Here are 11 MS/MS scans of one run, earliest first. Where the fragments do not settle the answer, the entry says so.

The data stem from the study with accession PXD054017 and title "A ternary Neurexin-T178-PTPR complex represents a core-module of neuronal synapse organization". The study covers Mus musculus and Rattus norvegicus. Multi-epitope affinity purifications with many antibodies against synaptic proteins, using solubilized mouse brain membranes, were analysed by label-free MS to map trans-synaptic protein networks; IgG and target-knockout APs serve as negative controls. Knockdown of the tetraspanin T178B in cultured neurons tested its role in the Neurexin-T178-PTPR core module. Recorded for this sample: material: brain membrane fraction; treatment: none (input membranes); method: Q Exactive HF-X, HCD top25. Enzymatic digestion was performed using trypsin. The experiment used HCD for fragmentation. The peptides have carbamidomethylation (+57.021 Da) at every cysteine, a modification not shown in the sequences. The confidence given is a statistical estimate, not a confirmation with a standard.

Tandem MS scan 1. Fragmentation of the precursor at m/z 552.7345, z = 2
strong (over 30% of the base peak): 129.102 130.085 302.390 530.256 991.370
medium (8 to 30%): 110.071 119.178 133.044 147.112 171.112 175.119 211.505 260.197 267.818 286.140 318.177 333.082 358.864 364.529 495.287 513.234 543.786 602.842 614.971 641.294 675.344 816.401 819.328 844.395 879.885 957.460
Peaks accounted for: 129.10 is y(1)-H2O, 130.09 is y(1)-NH3, 133.04 is imm. C(cam), 147.11 is y(1), 171.11 is b(2), 286.14 is b(3), 318.18 is y(3), 333.08 is int GDC, 513.23 is y(5)-NH3, 530.26 is y(5), 641.29 is y(6)-H2O, 819.33 is y(7), 991.37 is y(9)
Peptide: LGDCEPDNGK [0.95]

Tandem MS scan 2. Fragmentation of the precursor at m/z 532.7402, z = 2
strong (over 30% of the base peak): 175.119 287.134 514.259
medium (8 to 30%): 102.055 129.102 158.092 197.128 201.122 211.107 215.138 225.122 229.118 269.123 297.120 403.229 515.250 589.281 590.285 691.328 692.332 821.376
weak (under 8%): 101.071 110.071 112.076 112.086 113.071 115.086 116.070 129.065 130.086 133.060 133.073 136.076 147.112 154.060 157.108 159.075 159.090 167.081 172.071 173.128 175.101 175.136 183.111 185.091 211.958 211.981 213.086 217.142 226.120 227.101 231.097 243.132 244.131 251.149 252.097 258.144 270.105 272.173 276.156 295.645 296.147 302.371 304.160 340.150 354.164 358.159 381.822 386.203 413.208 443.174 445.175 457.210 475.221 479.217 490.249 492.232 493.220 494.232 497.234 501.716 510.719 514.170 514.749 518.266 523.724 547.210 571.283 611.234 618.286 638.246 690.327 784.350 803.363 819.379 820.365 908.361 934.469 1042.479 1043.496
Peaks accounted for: none
Peptide: no peptide assigned

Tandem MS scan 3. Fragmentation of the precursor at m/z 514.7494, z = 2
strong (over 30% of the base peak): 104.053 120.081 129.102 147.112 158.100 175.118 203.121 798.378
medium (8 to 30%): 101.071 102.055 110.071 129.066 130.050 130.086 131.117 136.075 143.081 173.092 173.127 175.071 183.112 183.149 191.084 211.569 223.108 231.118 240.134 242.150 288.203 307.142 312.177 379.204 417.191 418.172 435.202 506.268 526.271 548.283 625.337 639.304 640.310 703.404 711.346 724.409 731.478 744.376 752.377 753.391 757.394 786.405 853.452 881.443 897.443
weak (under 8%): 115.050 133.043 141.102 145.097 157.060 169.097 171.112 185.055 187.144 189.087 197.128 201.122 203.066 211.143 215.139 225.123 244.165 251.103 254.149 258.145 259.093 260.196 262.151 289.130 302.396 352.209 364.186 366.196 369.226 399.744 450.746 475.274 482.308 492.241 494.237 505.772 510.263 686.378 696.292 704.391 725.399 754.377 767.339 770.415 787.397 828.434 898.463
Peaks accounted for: 101.07 is imm. Q, 104.05 is imm. M, 129.10 is y(1)-H2O, 130.09 is y(1)-NH3, 133.04 is imm. C(cam), 136.08 is imm. Y, 147.11 is y(1), 203.12 is a(2), 231.12 is b(2), 289.13 is y(2)-H2O, 307.14 is y(2), 364.19 is int SYI, 417.19 is y(3)-H2O, 418.17 is y(3)-NH3, 435.20 is y(3), 492.24 is int SYIQ, 548.28 is y(4), 711.35 is y(5), 798.38 is y(6), 897.44 is y(7)
Peptide: MVSYIQCK [0.98]
Another precursor seems to contribute: DSDDEEEVVHVDR, 3+, precursor 515.22. Ions: 175.12 is y(1), 203.07 is b(2), 526.27 is y(4), 625.34 is y(5), 724.41 is y(6), 853.45 is y(7)

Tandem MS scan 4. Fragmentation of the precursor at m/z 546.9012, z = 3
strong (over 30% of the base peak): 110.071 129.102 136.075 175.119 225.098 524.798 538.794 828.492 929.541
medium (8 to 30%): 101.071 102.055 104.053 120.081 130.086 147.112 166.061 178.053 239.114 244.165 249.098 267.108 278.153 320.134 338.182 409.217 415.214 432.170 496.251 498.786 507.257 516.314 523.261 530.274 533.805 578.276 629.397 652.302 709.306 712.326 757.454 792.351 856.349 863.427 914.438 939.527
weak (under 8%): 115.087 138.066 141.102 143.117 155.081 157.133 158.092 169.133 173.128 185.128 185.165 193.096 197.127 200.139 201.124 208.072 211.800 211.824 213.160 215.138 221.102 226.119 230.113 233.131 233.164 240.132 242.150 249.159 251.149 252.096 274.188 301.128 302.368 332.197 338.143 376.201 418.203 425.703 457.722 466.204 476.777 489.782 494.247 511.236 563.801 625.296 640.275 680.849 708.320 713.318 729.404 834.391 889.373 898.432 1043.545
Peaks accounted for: 102.06 is imm. E, 104.05 is imm. M, 110.07 is imm. H, 129.10 is y(1)-H2O, 130.09 is y(1)-NH3, 136.08 is imm. Y, 147.11 is y(1), 225.10 is b(2), 278.15 is y(2), 338.18 is b(3), 409.22 is b(4), 415.21 is y(3), 432.17 is int MYH, 523.26 is b(5), 578.28 is y(4), 652.30 is b(6), 792.35 is y(6)-CH4SO, 856.35 is y(6)
Peptide: SHLANEMM[+15.9949]MYHMK [0.85] / SHLANEM[+15.9949]MMYHMK [0.05]
Too few site-determining ions to place the modification firmly.

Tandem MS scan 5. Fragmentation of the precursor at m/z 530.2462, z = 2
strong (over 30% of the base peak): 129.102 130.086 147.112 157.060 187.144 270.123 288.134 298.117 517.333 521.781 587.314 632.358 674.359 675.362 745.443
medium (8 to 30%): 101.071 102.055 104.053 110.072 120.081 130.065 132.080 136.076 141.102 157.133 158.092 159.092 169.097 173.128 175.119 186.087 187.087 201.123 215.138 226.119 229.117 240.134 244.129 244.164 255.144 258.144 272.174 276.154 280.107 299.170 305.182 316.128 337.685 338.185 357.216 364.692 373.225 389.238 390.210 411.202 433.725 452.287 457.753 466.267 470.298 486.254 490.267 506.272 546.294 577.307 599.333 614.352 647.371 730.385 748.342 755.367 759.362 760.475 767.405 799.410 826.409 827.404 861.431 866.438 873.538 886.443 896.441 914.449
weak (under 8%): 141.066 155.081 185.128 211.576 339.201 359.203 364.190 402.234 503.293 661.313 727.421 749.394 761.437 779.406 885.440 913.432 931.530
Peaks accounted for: none
Peptide: no confident match

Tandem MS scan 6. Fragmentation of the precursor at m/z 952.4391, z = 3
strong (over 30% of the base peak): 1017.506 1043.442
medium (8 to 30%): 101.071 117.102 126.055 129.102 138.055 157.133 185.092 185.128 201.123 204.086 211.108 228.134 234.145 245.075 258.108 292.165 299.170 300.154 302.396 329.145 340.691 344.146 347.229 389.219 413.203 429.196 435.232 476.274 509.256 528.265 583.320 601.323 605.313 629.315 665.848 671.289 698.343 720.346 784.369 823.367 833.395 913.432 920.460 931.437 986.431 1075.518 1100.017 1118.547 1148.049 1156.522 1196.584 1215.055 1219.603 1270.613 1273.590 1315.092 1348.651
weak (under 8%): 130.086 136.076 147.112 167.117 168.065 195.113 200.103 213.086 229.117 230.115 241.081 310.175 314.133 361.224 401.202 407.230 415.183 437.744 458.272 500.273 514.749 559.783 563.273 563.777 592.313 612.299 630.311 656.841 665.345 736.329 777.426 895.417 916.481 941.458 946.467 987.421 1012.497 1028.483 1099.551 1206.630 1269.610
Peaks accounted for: 101.07 is imm. Q, 136.08 is imm. Y, 211.11 is b(2)-NH3, 228.13 is b(2), 299.17 is b(3), 314.13 is int PDT, 329.15 is int QAE, 435.23 is y(3), 514.75 is b(10)-H2O 2+, 563.27 is b(11)-H2O 2+, 563.78 is b(11)-H2O 2+ iso1, 736.33 is y(6), 784.37 is b(15)-H2O 2+, 823.37 is y(7), 986.43 is y(8), 987.42 is y(8) iso1, 1028.48 is b(10)-H2O, 1043.44 is y(9), 1148.05 is y(21)-H2O 2+, 1156.52 is y(10), 1269.61 is y(11), 1270.61 is y(11) iso1
Peptide: VQAENDFGKGPEPDTIIGYSGEDYPR as its M+1 isotope [0.80] / anything else [0.20]
Another precursor seems to contribute: ALDEVTSSQPPPPPPPPPPTQEAQETTPSLDEELSK, 4+, precursor 952.47. Ions: 147.11 is y(1), 185.13 is b(2), 234.15 is y(2), 300.15 is b(3), 347.23 is y(3), 429.20 is b(4), 476.27 is y(4), 528.27 is b(5), 605.31 is y(5), 629.32 is b(6), 720.35 is y(6), 920.46 is y(8), 931.44 is b(9), 1017.51 is y(9), 1118.55 is y(10), 1219.60 is y(11), 1348.65 is y(12)

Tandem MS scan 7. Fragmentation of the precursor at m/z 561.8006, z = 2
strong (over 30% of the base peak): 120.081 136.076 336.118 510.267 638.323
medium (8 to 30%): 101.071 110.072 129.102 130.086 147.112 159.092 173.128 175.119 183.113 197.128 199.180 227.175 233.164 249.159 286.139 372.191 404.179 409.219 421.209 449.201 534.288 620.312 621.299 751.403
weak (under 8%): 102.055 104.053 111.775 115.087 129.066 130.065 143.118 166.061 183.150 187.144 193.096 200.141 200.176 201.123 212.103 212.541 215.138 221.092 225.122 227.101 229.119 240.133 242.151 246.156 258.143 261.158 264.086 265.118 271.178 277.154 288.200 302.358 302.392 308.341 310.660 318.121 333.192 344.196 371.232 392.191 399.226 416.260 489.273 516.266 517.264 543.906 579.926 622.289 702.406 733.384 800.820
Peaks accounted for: 101.07 is imm. Q, 120.08 is imm. F, 136.08 is imm. Y, 175.12 is y(1), 197.13 is a(2), 225.12 is b(2), 233.16 is int LF-CO, 242.15 is int LQ, 246.16 is y(2), 261.16 is int LF, 265.12 is int TY, 310.66 is y(5)-H2O 2+, 344.20 is a(3), 372.19 is b(3), 392.19 is y(3)-NH3, 409.22 is y(3), 510.27 is y(4), 620.31 is y(5)-H2O, 621.30 is y(5)-NH3, 638.32 is y(5), 751.40 is y(6)
Peptide: [-17.0265]-QLFLQTYAR [0.95]

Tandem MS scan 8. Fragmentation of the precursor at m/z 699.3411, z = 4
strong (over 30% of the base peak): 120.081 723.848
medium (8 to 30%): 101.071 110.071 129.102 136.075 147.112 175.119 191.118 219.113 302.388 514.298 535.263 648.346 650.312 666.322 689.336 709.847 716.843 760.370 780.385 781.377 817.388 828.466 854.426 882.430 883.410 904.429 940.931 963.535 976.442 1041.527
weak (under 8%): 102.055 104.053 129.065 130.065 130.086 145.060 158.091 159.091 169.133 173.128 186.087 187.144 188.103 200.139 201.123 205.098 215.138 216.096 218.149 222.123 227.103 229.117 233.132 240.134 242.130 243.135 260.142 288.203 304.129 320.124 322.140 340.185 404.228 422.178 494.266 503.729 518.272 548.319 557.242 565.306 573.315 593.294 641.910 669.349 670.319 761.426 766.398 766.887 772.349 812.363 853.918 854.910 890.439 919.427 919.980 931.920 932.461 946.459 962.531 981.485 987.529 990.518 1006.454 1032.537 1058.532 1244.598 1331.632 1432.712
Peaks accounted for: none
Peptide: none found
Several fragments fit a peptide of similar m/z: FADGFETSWDDWKPEIR, 3+, precursor 700.32. Ions: 175.12 is y(1), 219.11 is b(2), 288.20 is y(2), 514.30 is y(4), 828.47 is y(6), 1058.53 is y(8), 1244.60 is y(9), 1331.63 is y(10)

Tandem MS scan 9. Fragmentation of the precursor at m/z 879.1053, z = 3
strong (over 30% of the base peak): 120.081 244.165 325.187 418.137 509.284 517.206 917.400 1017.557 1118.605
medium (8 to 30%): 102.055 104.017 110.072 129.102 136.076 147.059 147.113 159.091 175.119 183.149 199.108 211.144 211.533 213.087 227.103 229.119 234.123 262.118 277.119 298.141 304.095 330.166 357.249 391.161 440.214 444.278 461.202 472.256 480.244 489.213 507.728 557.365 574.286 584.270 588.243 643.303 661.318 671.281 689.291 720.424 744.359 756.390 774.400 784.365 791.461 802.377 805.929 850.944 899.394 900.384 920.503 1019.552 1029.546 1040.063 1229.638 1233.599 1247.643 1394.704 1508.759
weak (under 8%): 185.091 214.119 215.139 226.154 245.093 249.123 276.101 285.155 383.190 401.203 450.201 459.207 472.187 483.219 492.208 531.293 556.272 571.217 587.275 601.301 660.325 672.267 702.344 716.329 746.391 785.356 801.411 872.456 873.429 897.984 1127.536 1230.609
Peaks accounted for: none
Peptide: none found

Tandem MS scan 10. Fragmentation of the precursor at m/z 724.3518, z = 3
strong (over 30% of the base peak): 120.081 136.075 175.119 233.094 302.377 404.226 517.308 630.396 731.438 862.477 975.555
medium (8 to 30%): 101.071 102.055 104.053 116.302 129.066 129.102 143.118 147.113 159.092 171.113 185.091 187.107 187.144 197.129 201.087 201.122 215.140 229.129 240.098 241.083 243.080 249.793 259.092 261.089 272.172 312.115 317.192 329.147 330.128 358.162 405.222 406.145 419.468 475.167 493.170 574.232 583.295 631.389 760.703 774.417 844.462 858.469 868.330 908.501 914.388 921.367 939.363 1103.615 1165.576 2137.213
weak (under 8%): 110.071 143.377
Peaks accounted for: 101.07 is imm. Q, 102.06 is a(1), 104.05 is imm. M, 136.08 is imm. Y, 175.12 is y(1), 187.11 is int SV, 187.14 is int TL-CO, 197.13 is int TL-H2O, 201.09 is int EA, 201.12 is int IS, 215.14 is int TL, 229.13 is y(2)-NH3, 233.09 is a(2), 241.08 is int EE-H2O, 243.08 is b(2)-H2O, 259.09 is int EE, 261.09 is b(2), 312.12 is int EEA-H2O, 317.19 is y(3), 329.15 is int AEQ, 330.13 is int EEA, 358.16 is int VEE, 404.23 is y(4), 405.22 is y(4) iso1, 406.15 is b(3)-H2O, 493.17 is b(4)-H2O, 517.31 is y(5), 583.30 is y(16) 3+, 630.40 is y(6), 631.39 is y(6) iso1, 731.44 is y(7), 844.46 is y(8)-H2O, 862.48 is y(8), 868.33 is b(7), 921.37 is b(8)-H2O, 939.36 is b(8), 975.56 is y(9), 1103.62 is y(10)
Peptide: EMYSVEEAEQLMTLISAAR [0.99]

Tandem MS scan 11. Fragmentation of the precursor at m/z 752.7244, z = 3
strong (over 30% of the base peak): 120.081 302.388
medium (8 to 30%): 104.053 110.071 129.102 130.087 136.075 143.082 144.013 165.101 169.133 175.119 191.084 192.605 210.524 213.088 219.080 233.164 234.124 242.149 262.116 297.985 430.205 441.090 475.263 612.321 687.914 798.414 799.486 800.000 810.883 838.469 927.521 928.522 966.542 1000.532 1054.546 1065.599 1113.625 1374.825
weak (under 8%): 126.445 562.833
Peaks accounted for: 104.05 is imm. M, 110.07 is imm. H, 120.08 is imm. F, 175.12 is y(1), 191.08 is a(2), 219.08 is b(2), 242.15 is int QL, 475.26 is y(4), 612.32 is y(5), 687.91 is y(12) 2+, 966.54 is y(8), 1065.60 is y(9), 1374.83 is y(12)
Peptide: SMFCNLEPVLVQLIHSVNR [0.90]